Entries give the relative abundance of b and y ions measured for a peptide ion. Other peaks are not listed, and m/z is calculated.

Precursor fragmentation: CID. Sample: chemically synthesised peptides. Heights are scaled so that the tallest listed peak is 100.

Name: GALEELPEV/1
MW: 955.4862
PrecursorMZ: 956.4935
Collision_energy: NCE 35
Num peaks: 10
344.182 12 y_3
371.193 3 b_4
457.266 7 y_4
500.235 7 b_5
586.308 3 y_5
613.319 100 b_6
710.372 4 b_7
715.351 1 y_6
828.435 2 y_7
839.415 17 b_8

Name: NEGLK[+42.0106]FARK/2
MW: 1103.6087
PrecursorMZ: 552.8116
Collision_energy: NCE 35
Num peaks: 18
244.093 25 b_2
301.114 28 b_3
303.214 11 y_2
346.216 4 y_5 2+
374.251 16 y_3
402.758 5 y_6 2+
414.198 10 b_4
431.269 100 y_7 2+
479.759 8 b_8 2+
495.790 33 y_8 2+
521.319 53 y_4
584.304 5 b_5
691.425 62 y_5
731.372 3 b_6
802.409 3 b_7
804.509 12 y_6
861.531 64 y_7
958.510 16 b_8

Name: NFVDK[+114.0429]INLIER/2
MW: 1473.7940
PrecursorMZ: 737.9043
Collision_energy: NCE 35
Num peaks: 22
262.119 18 b_2
304.162 26 y_2
361.187 21 b_3
417.246 38 y_3
476.214 9 b_4
500.301 7 y_7 2+
530.330 26 y_4
557.814 8 y_8 2+
607.349 49 y_9 2+
644.373 100 y_5
650.848 4 b_10 2+
680.883 81 y_10 2+
718.352 23 b_5
757.457 58 y_6
831.436 46 b_6
945.479 11 b_7
999.595 34 y_7
1058.563 21 b_8
1114.621 82 y_8
1171.647 21 b_9
1213.690 21 y_9
1300.690 12 b_10

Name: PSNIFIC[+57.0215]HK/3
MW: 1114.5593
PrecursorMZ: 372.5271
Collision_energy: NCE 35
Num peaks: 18
147.113 4 y_1
185.092 3 b_2
222.605 3 y_3 2+
279.147 15 y_4 2+
284.172 5 y_2
299.135 16 b_3
352.681 16 y_5 2+
409.223 6 y_6 2+
412.219 99 b_4
444.202 72 y_3
466.245 17 y_7 2+
485.234 5 b_8 2+
509.761 88 y_8 2+
557.286 100 y_4
559.287 45 b_5
672.372 2 b_6
704.355 17 y_5
817.439 1 y_6

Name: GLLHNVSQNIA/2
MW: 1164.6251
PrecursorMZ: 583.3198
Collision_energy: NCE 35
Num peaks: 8
445.241 1 y_4
482.254 16 b_9 2+
532.273 3 y_5
538.796 100 b_10 2+
634.367 5 b_6
721.399 2 b_7
849.458 5 b_8
963.501 6 b_9

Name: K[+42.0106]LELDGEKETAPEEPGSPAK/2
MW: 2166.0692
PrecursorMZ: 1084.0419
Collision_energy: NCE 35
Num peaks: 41
315.203 8 y_3
402.235 3 y_4
413.239 7 b_3
459.256 2 y_5
526.324 4 b_4
556.309 69 y_6
606.791 2 y_12 2+
641.350 21 b_5
670.838 1 y_13 2+
685.352 13 y_7
698.372 2 b_6
735.360 2 y_14 2+
814.394 4 y_8
821.384 4 y_16 2+
827.415 9 b_7
854.917 3 b_15 2+
877.926 15 y_17 2+
883.428 3 b_16 2+
911.447 100 y_9
926.944 3 b_17 2+
942.447 7 y_18 2+
955.509 9 b_8
975.471 4 b_18 2+
982.484 34 y_10
998.989 4 y_19 2+
1010.989 3 b_19 2+
1083.532 1 y_11
1185.600 13 b_10
1212.574 18 y_12
1256.637 63 b_11
1340.669 25 y_13
1353.690 1 b_12
1469.712 5 y_14
1482.732 14 b_13
1526.733 52 y_15
1611.775 65 b_14
1641.760 14 y_16
1754.844 2 y_17
1765.849 3 b_16
1852.881 9 b_17
1883.887 2 y_18

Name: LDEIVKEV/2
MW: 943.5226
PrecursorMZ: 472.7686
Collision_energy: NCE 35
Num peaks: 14
229.118 96 b_2
247.129 19 y_2
349.708 5 b_6 2+
358.161 65 b_3
358.713 27 y_6 2+
375.224 70 y_3
414.229 43 b_7 2+
416.227 4 y_7 2+
570.313 60 b_5
587.376 43 y_5
698.408 31 b_6
716.419 100 y_6
827.451 70 b_7
831.446 16 y_7

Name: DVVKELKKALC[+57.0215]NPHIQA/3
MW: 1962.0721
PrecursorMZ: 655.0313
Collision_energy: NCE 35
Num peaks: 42
215.103 7 b_2
218.114 5 y_2
283.158 1 y_5 2+
286.158 3 b_5 2+
314.171 3 b_3
331.198 5 y_3
340.180 12 y_6 2+
342.700 3 b_6 2+
406.747 2 b_7 2+
420.195 2 y_7 2+
442.266 8 b_4
468.257 9 y_4
470.795 11 b_8 2+
476.737 4 y_8 2+
506.314 12 b_9 2+
512.256 3 y_9 2+
562.856 16 b_10 2+
565.309 25 y_5
571.309 13 b_5
576.303 15 y_10 2+
640.351 22 y_11 2+
642.871 23 b_11 2+
679.352 8 y_6
684.393 7 b_6
696.893 11 y_12 2+
699.892 11 b_12 2+
748.419 9 b_13 2+
761.414 27 y_13 2+
812.488 10 b_7
816.948 71 b_14 2+
825.461 35 y_14 2+
839.383 18 y_7
873.490 100 b_15 2+
874.996 29 y_15 2+
924.530 2 y_16 2+
937.519 10 b_16 2+
940.583 3 b_8
952.467 8 y_8
1011.620 3 b_9
1023.504 8 y_9
1124.704 2 b_10
1151.599 2 y_10

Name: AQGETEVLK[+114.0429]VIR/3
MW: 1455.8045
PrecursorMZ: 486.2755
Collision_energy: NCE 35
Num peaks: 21
175.119 10 y_1
200.103 16 b_2
257.124 2 b_3
288.203 11 y_2
315.208 9 y_4 2+
371.750 19 y_5 2+
386.167 3 b_4
387.271 19 y_3
421.285 13 y_6 2+
535.777 4 b_9 2+
536.330 13 y_8 2+
585.312 5 b_10 2+
600.851 16 y_9 2+
616.257 10 b_6
629.409 100 y_4
693.391 3 y_11 2+
715.326 6 b_7
742.493 9 y_5
828.410 4 b_8
841.562 3 y_6
970.604 3 y_7

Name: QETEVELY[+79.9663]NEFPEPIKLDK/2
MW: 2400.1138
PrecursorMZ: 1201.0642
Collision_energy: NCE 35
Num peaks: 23
503.319 11 y_4
543.813 1 y_9 2+
608.335 2 y_10 2+
665.356 2 y_11 2+
713.456 57 y_6
786.871 3 y_12 2+
842.498 2 y_7
843.413 16 y_13 2+
907.934 14 y_14 2+
939.551 100 y_8
957.468 46 y_15 2+
1013.956 10 b_16 2+
1021.990 12 y_16 2+
1072.423 24 b_8
1086.619 27 y_9
1128.011 3 b_18 2+
1215.662 15 y_10
1329.705 38 y_11
1462.577 2 b_11
1572.734 23 y_12
1685.819 14 y_13
1814.861 7 y_14
1913.930 2 y_15

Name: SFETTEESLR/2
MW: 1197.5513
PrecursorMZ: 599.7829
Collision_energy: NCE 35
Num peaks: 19
175.119 8 y_1
235.108 55 b_2
288.203 12 y_2
364.150 27 b_3
367.688 3 y_6 2+
375.235 34 y_3
465.198 38 b_4
482.733 25 y_8 2+
504.278 52 y_4
556.267 14 y_9 2+
566.246 12 b_5
633.320 62 y_5
695.288 11 b_6
734.368 59 y_6
824.331 12 b_7
835.416 98 y_7
911.363 6 b_8
964.458 100 y_8
1024.447 9 b_9

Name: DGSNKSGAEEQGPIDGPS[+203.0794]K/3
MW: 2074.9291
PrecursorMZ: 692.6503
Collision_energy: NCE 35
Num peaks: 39
260.088 3 b_3
359.162 1 b_8 2+
374.131 2 b_4
423.683 4 b_9 2+
458.735 14 y_7 2+
487.245 15 y_8 2+
488.204 20 b_10 2+
502.226 7 b_5
534.277 11 y_3
551.275 11 y_9 2+
552.234 100 b_11 2+
580.744 75 b_12 2+
589.258 4 b_6
591.298 63 y_4
615.796 11 y_10 2+
629.271 2 b_13 2+
646.279 2 b_7
680.317 3 y_11 2+
706.325 19 y_5
715.836 2 y_12 2+
717.316 7 b_8
743.326 73 b_15 2+
744.347 6 y_13 2+
771.837 26 b_16 2+
787.863 7 y_14 2+
820.363 2 b_17 2+
846.359 14 b_9
851.910 4 y_15 2+
908.932 10 y_16 2+
916.462 25 y_7
952.448 1 y_17 2+
965.419 20 b_18 2+
973.484 25 y_8
975.401 17 b_10
1101.542 4 y_9
1103.460 13 b_11
1160.481 18 b_12
1485.645 31 b_15
1487.686 3 y_13

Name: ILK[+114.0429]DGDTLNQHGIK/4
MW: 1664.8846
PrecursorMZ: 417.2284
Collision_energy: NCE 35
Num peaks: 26
227.175 10 b_2
235.160 4 b_3 2+
292.674 6 b_4 2+
304.175 4 y_8 3+
317.218 2 y_3
321.184 2 b_5 2+
342.517 1 y_9 3+
348.693 7 y_6 2+
378.698 4 b_6 2+
399.867 3 y_11 3+
405.235 10 y_7 2+
429.222 3 b_7 2+
454.277 1 y_4
455.759 21 y_8 2+
469.313 2 b_3
480.579 100 y_12 3+
485.764 1 b_8 2+
507.267 1 b_13 3+
513.272 6 y_9 2+
518.274 76 y_13 3+
541.783 8 y_10 2+
542.785 5 b_9 2+
582.336 1 y_5
584.340 1 b_4
599.297 8 y_11 2+
696.379 2 y_6

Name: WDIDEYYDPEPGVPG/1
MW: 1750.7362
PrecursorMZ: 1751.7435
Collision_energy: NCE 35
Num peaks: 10
652.330 8 y_7
767.357 2 y_8
822.330 1 b_6
985.394 2 b_7
1093.484 1 y_10
1100.421 14 b_8
1326.516 27 b_10
1480.590 4 b_12
1579.659 100 b_13
1676.712 2 b_14